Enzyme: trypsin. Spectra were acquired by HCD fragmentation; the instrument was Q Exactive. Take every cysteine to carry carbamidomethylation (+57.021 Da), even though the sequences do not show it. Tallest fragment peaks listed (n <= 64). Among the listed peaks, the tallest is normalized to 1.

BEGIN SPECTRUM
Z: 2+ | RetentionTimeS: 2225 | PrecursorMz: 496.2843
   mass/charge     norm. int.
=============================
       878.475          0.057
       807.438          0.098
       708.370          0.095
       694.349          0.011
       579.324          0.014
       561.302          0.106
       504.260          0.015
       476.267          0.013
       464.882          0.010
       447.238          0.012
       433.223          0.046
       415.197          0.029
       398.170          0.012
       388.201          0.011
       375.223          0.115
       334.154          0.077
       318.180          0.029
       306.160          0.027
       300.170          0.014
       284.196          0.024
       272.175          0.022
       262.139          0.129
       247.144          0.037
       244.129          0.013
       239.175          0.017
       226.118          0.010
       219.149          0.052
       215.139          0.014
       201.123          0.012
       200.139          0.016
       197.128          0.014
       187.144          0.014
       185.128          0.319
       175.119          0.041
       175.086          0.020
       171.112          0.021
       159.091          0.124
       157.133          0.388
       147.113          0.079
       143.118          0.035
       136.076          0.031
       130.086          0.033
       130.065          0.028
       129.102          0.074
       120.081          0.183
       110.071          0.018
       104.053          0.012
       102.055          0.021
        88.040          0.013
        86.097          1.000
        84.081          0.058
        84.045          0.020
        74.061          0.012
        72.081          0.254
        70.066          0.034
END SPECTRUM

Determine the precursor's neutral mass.
990.554 Da, from (m/z − 1.00728) × 2.

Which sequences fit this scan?
LAVFWLDK (prob. 99%)

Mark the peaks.
147.113 (y1 +K), 262.139 (y2 +D), 375.223 (y3 +L), 561.302 (y4 +W), 708.370 (y5 +F), 807.438 (y6 +V), 878.475 (y7 +A), 185.128 (b2 +LA), 284.196 (b3 +V), 129.102 (y1-H2O), 130.086 (y1-NH3), 244.129 (y2-H2O), 157.133 (a2), 143.118 (internal AV-CO), 171.112 (internal AV), 219.149 (internal VF-CO), 247.144 (internal VF), 272.175 (internal WL-CO), 300.170 (internal WL), 306.160 (internal FW-CO), 318.180 (internal AVF), 334.154 (internal FW), 415.197 (internal WLD), 433.223 (internal VFW), 447.238 (internal FWL), 504.260 (internal AVFW), 72.081 (V immonium), 84.081 (K-NH3 immonium), 86.097 (L/I immonium), 88.040 (D immonium), 120.081 (F immonium), 159.091 (W immonium)

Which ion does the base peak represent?
Identity of m/z 86.097: L/I immonium - the immonium ion of leucine or isoleucine.